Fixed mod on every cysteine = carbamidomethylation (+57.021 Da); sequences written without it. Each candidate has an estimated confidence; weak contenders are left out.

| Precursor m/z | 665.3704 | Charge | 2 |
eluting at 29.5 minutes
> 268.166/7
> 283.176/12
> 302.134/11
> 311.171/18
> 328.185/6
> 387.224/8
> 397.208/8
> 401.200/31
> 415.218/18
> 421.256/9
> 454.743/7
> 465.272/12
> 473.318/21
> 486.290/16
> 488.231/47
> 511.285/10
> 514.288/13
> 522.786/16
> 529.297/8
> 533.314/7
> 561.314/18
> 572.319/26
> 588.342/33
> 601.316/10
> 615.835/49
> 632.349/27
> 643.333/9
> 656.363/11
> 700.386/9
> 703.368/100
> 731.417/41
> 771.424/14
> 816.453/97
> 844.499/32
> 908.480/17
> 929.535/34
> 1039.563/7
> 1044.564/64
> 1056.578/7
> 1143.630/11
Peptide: VSVDLIDDAVKR
P(correct): 0.99
Precursor error: -2.8 ppm
Explained intensity: 64%
Backbone bonds with an ion: 8 of 11
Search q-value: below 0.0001
Annotated peaks: b3-H2O (268.166), int(SVD) (302.134), int(VDL) (328.185), b4 (401.200), int(SVDL) (415.218), y8^2 (465.272), y4 (473.318), a5 (486.290), b5 (514.288), y9^2 (522.786), y10^2 (572.319), y5 (588.342), y11^2 (615.835), prec-H2O^2 (656.363), y6 (703.368), y7 (816.453), y8 (929.535), y9 (1044.564), y10 (1143.630)

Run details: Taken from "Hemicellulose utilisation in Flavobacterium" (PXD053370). Origin (species): Flavobacterium sp. F52. Experimental condition: strain: DSM2064 (UW101); material: whole cells; medium: minimal A medium with xyloglucan. The peptides result from digestion with trypsin. The instrument used was Orbitrap Fusion.